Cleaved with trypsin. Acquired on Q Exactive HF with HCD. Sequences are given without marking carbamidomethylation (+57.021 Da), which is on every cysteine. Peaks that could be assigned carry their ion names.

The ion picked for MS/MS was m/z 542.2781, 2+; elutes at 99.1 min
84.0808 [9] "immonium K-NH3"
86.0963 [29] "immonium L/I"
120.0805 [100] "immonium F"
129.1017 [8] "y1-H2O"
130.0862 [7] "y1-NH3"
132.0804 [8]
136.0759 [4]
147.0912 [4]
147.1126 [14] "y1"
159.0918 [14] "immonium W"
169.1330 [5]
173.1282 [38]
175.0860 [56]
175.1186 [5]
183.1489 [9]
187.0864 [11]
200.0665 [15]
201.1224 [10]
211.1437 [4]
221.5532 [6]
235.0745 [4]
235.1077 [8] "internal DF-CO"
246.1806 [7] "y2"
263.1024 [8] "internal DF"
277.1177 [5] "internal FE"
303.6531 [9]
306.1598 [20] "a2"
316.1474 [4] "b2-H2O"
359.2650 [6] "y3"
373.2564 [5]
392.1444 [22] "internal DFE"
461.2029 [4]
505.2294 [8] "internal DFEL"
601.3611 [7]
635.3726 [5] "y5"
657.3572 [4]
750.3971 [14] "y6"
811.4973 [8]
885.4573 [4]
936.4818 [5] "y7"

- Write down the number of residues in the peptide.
  Residues: 8.

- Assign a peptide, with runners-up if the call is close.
  FWDFELVK 99%

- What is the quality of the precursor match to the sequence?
  Compared with the calculated m/z (542.2791), the error amounts to -1.9 ppm.